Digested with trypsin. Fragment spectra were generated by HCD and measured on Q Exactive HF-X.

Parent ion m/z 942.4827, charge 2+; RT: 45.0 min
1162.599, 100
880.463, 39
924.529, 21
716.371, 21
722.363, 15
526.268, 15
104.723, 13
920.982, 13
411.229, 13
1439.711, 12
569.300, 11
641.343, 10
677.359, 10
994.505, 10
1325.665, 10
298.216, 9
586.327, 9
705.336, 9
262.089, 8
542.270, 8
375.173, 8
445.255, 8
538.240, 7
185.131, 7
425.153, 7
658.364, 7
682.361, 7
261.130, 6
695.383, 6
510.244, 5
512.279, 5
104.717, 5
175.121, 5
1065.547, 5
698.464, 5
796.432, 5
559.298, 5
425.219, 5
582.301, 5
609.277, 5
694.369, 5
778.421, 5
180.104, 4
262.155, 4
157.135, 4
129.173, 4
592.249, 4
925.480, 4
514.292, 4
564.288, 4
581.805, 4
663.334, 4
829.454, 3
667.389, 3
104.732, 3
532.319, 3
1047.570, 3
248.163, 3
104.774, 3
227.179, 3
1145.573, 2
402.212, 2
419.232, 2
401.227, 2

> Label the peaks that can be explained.
  157.135 a2+
  175.121 y1+
  185.131 b2+
  227.179 int. IL
  261.130 int. LM(+15.99)
  262.089 int. M(+15.99)N
  262.155 y2+
  298.216 b3+
  375.173 int. LM(+15.99)N
  425.153 int. M(+15.99)NY
  425.219 y3+
  445.255 b4+
  526.268 y4+
  538.240 int. LM(+15.99)NY
  542.270 b5-NH3+
  559.298 b5+
  581.805 y11++
  582.301 y11++ isotope
  658.364 b6-CH4SO+
  663.334 y12++
  682.361 y6+
  694.369 a6+
  705.336 b6-NH3+
  722.363 b6+
  880.463 y8+
  994.505 y9+
  1065.547 y10+
  1145.573 y11-NH3+
  1162.599 y11+
  1325.665 y12+
  1439.711 y13+

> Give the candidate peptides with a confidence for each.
{"AILM(+15.99)NYPANPTGVTYSR": "confident"}

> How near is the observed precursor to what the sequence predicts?
Theory gives m/z 942.4696; the error is then +13.9 ppm.

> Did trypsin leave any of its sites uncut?
No, none.

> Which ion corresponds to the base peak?
The peak at m/z 1162.599 is assigned to y11+, which represents the last 11 residues (PANPTGVTYSR), charge 1+.

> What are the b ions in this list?
b2, b3, b4, b5 and b6.